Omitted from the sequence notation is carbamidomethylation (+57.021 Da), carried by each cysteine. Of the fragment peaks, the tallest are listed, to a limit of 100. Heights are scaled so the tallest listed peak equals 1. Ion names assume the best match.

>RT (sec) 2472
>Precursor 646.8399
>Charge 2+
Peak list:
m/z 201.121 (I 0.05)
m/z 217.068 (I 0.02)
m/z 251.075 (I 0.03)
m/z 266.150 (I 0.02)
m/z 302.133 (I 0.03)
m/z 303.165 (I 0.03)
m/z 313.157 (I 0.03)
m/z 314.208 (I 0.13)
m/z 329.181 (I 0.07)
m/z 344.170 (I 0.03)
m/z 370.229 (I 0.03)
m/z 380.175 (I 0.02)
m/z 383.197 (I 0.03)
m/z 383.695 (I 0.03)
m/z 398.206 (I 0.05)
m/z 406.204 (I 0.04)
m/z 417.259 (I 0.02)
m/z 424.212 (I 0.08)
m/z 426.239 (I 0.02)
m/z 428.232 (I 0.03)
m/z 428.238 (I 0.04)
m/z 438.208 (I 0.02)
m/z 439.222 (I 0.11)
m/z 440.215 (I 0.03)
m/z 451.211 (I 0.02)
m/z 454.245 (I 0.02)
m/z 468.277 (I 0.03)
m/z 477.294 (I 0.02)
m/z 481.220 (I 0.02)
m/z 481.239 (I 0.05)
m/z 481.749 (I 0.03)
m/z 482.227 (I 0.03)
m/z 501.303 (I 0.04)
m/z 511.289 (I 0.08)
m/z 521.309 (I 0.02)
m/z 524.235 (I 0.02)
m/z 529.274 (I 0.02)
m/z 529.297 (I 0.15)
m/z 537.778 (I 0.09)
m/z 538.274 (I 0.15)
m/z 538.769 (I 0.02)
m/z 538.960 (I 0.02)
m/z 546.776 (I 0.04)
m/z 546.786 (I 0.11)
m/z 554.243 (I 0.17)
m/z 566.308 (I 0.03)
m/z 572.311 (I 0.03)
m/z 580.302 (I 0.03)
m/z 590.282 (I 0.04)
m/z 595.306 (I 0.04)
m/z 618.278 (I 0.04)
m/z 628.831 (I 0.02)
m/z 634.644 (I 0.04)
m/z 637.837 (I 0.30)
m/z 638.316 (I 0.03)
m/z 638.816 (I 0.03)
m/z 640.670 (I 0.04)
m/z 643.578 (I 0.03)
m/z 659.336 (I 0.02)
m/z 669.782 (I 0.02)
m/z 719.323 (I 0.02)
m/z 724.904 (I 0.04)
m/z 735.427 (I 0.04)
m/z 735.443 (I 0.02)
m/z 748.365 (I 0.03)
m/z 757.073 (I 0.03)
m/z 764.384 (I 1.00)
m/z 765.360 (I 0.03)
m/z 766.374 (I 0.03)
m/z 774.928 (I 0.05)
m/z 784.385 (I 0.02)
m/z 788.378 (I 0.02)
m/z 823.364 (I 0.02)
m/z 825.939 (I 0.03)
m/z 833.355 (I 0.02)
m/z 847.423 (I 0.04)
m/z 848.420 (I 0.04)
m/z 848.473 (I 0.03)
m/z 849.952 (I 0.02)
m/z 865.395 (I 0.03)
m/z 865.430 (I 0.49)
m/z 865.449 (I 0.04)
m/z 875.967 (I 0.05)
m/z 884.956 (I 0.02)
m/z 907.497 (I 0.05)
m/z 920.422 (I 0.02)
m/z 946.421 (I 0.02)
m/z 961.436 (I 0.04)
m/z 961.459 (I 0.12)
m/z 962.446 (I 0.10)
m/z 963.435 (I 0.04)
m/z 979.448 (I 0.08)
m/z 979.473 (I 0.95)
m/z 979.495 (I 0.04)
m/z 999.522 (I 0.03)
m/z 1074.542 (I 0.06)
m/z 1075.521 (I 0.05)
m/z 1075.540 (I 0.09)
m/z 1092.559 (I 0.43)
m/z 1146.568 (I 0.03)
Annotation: 439.22 -> y3+, 554.24 -> y4+, 764.38 -> y6+, 865.43 -> y7+, 979.47 -> y8+, 1092.56 -> y9+, 546.79 -> y9++, 201.12 -> b2+, 314.21 -> b3+, 529.30 -> b5+, 1146.57 -> b10+, 847.42 -> y7-H2O+, 424.21 -> y7-H2O++, 961.46 -> y8-H2O+, 962.45 -> y8-NH3+, 481.24 -> y8-H2O++, 1074.54 -> y9-H2O+, 1075.54 -> y9-NH3+, 537.78 -> y9-H2O++, 538.27 -> y9-NH3++, 511.29 -> b5-H2O+, 999.52 -> b9-H2O+, 501.30 -> a5+, 637.84 -> parent-H2O++, 329.18 -> internal-INT, 618.28 -> internal-PIDYE
Best match: SLINTPIDYEK (prob. 99%)
PTMs: none | Elemental formula: C58H93N13O20 | Calculated monoisotopic mass: 1291.6660 Da | Mass error: -0.6 ppm | Cleavages seen: 7 of 10 | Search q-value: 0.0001 | Protein's organism: Candidatus Lokiarchaeum | Measured neutral mass: 1291.665 Da

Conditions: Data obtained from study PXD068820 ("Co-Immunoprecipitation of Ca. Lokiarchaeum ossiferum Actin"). Material from Candidatus Lokiarchaeum ossiferum was analysed. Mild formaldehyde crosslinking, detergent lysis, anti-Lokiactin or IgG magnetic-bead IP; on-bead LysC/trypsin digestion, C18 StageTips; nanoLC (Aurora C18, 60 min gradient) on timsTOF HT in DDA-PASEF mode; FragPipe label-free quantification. Conditions of this sample: material: formaldehyde-crosslinked cell lysate; treatment: anti-Lokiactin antibody pull-down; extract: immunoprecipitation, on-bead digest. Proteins were proteolysed with trypsin. MS/MS acquired on timsTOF HT.